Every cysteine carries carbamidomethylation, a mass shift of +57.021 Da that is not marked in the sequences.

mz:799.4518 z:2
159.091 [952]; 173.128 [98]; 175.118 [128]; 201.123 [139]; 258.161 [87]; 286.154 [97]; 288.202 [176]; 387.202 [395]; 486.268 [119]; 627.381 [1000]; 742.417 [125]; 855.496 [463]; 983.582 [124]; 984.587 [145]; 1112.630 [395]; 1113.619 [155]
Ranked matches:
  SLWVEKIDPIELR (very strong, 99%)
PTMs: none
Elemental formula: C74H120N18O21
Precursor mass error: +0.9 ppm
Backbone bonds with an ion: 8 of 12
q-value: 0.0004
Stretches of unproven order: S1-L2, I7-D8, P9-E11
Labelled peaks: {"y1": 175.118, "y2": 288.202, "y5": 627.381, "y7": 855.496, "y8": 983.582, "y9": 1112.630, "b2": 201.123, "b3": 387.202, "b4": 486.268, "a2": 173.128, "internal WV-CO": 258.161, "internal WV": 286.154, "W immonium": 159.091, "y8 13C": 984.587}

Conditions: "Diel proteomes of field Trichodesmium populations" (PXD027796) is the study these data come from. Hand-picked colonies rinsed in filtered seawater, collected on 0.2 µm filters and flash frozen; SDS protein extraction, tube-gel trypsin digestion; 4 h C18 nanoLC gradient on a Q Exactive HF, MS1 m/z 380-1280, data-dependent acquisition. Sample details: organism: Trichodesmium; material: colonies of mixed morphology; setting: open ocean surface, subtropical Atlantic; extract: SDS protein extract, tryptic digest. Digestion enzyme: trypsin. The peptides were measured on Q Exactive HF.